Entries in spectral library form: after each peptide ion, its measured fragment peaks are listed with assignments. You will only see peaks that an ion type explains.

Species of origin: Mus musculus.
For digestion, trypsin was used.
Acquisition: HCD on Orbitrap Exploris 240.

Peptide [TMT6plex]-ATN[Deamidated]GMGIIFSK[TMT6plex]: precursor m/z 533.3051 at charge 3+
[120.081] 50 (immonium F)
[143.118] 8 (int(GI-CO))
[171.112] 3 (int(GI))
[230.169] 27 (intact tag)
[233.164] 8 (int(IF-CO))
[261.159] 4 (int(IF))
[301.207] 5 (b1)
[305.691] 5 (y3++)
[376.275] 43 (y1)
[402.254] 7 (b2)
[463.307] 76 (y2)
[517.281] 39 (b3)
[574.302] 34 (b4)
[592.364] 6 (y3-H2O)
[610.375] 91 (y3)
[677.345] 6 (a5)
[705.341] 15 (b5)
[723.458] 21 (y4)
[734.369] 9 (a6)
[762.363] 100 (b6)
[847.453] 21 (a7)
[875.448] 39 (b7)
[988.533] 3 (b8)
Estimated confidence: very high

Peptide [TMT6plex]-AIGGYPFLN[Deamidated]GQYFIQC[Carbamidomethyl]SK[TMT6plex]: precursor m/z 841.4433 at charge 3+
[120.081] 14 (immonium F)
[136.076] 25 (immonium Y)
[173.055] 5 (int(N[Deamidated]G))
[186.087] 3 (int(GQ))
[217.133] 8 (int(PF-CO))
[230.170] 17 (intact tag)
[242.150] 3 (int(IQ))
[245.128] 8 (int(PF))
[264.134] 3 (int(QY-CO))
[273.212] 2 (a1)
[283.144] 5 (int(YF-CO))
[292.129] 3 (int(QY))
[301.114] 15 (int(N[Deamidated]GQ))
[301.207] 8 (b1)
[303.166] 3 (y3-H2O++)
[311.139] 5 (int(YF))
[358.212] 4 (int(PFL))
[367.196] 8 (y4-H2O++)
[376.275] 20 (y1)
[386.296] 2 (a2)
[414.199] 5 (int(LN[Deamidated]GQ))
[414.291] 9 (b2)
[439.197] 2 (int(QYF))
[463.307] 32 (y2)
[464.177] 4 (int(N[Deamidated]GQY))
[471.312] 5 (b3)
[473.239] 4 (int(PFLN[Deamidated]))
[528.334] 26 (b4)
[530.258] 2 (int(PFLN[Deamidated]G))
[623.338] 46 (y3)
[658.319] 4 (int(PFLN[Deamidated]GQ))
[663.402] 30 (a5)
[691.397] 100 (b5)
[733.386] 5 (y4-H2O)
[734.369] 14 (y4-NH3)
[751.396] 44 (y4)
[788.449] 4 (b6)
[864.481] 28 (y5)
[907.523] 14 (a7)
[935.518] 48 (b7)
[1011.549] 19 (y6)
[1020.606] 6 (a8)
[1048.602] 24 (b8)
[1163.629] 6 (b9)
[1174.612] 8 (y7)
[1220.652] 8 (b10)
[1348.709] 6 (b11)
[1474.720] 4 (y10)
Estimated confidence: very high

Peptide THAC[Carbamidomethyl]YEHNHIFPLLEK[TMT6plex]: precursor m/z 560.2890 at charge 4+
[110.071] 95 (immonium H)
[120.081] 69 (immonium F)
[133.043] 6 (immonium C(cam))
[136.075] 10 (immonium Y)
[183.149] 22 (int(PL-CO))
[211.119] 6 (a2)
[211.144] 8 (int(PL))
[230.170] 27 (intact tag)
[239.114] 45 (b2)
[244.157] 7 (y2-H2O++)
[245.128] 4 (int(FP))
[252.109] 6 (int(HN))
[310.151] 11 (b3)
[376.275] 69 (y1)
[450.176] 5 (b7++)
[470.180] 4 (b4)
[487.307] 13 (y2-H2O)
[505.318] 100 (y2)
[507.197] 14 (b8++)
[566.723] 4 (b9-H2O++)
[567.218] 5 (b9-NH3++)
[575.727] 88 (b9++)
[618.401] 63 (y3)
[632.269] 25 (b10++)
[705.803] 13 (b11++)
[731.485] 10 (y4)
[762.286] 7 (b6)
[828.538] 7 (y5)
[899.347] 6 (b7)
[1013.388] 23 (b8)
[1150.448] 8 (b9)
Estimated confidence: very high